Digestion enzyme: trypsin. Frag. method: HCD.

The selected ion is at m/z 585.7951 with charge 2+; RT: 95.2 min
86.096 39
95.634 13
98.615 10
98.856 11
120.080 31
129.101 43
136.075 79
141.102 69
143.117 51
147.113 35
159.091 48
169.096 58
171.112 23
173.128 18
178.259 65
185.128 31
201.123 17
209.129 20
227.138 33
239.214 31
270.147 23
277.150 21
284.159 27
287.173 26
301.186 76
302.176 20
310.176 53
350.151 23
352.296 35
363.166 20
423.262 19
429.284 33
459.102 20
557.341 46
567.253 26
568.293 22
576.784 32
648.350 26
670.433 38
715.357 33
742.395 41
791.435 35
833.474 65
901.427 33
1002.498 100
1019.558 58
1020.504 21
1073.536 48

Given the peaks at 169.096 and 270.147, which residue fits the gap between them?
Observed 101.051, residue mass 101.048, matched to threonine (T).

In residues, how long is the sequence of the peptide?
A total of 9 residues.

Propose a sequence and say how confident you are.
PATWEYLYK
Match probability: 99%

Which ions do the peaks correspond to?
86.096 is immonium L/I, 129.101 is y1-H2O+, 136.075 is immonium Y, 141.102 is a2+, 147.113 is y1+, 159.091 is immonium W, 169.096 is b2+, 270.147 is b3+, 310.176 is y2+, 423.262 is y3+, 567.253 is b5-H2O+, 576.784 is prec-H2O++, 715.357 is y5+, 1002.498 is y7+, 1073.536 is y8+

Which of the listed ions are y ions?
y1, y2, y3, y5, y7 and y8.

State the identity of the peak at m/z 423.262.
m/z: 423.262 | Ion: y3+ | Description: the last 3 residues (LYK), charge 1+

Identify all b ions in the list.
b2 and b3.